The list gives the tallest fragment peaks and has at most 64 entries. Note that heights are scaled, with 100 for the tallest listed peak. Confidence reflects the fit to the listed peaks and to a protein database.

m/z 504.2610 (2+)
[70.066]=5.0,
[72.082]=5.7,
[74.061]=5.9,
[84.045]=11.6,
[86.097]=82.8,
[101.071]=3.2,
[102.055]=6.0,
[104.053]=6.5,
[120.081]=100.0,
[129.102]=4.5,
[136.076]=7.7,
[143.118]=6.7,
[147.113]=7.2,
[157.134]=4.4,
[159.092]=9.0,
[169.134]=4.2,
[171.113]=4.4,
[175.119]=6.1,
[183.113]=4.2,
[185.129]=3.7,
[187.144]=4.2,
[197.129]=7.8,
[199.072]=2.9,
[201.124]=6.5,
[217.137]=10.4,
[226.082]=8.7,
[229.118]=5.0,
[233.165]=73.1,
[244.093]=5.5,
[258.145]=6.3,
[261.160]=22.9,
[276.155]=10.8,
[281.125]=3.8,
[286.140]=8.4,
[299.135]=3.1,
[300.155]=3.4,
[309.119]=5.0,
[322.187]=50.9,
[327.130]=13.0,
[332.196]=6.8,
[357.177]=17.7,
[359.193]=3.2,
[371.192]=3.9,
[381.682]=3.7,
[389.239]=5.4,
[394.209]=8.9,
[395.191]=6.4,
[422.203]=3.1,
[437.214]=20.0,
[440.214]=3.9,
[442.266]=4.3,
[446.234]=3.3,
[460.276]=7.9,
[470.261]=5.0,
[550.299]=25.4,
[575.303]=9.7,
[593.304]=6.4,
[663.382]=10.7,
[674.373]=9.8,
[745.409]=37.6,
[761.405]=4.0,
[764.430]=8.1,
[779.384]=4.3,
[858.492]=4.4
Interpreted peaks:
y1	175.12
y2	322.19
y3	437.21
y4	550.30
y5	663.38
y5^2	332.20
y6	764.43
b2	244.09
b2-H2O	226.08
b3-H2O	327.13
b4-H2O	440.21
a1	102.06
internal-ID-CO	201.12
internal-ID	229.12
internal-NTLI	442.27
T immonium	74.06
E-H2O immonium	84.05
L/I immonium	86.10
F immonium	120.08
Best match: ENTLIDFR
Confidence: very high, 99%
Mods: none | Theoretical neutral mass: 1006.5084 Da | Mass error: -0.9 ppm | Backbone bonds with an ion: 6 of 7 | Protein's organism: Synechocystis sp. | Stretches of unproven order: E1-N2
Probably co-isolated: FLAVDAIEK, 2+, precursor 503.28. Ions: y1 147.11, b2 261.16, y2 276.16, y3 389.24, y4 460.28, y5 575.30, y6 674.37, y7 745.41, y8 858.49

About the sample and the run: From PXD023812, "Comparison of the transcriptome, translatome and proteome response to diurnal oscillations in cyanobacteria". This sample is of Synechocystis sp. PCC 6803 substr. GT-I origin. The sample: strain: PCC 6803 substrain GT-I; material: cells; medium: BG-11; setting: turbidostat photobioreactor, artificial day-night light regime, 7% CO2. The protease used was trypsin. Instrument used: Q Exactive HF. Fragmentation used: HCD.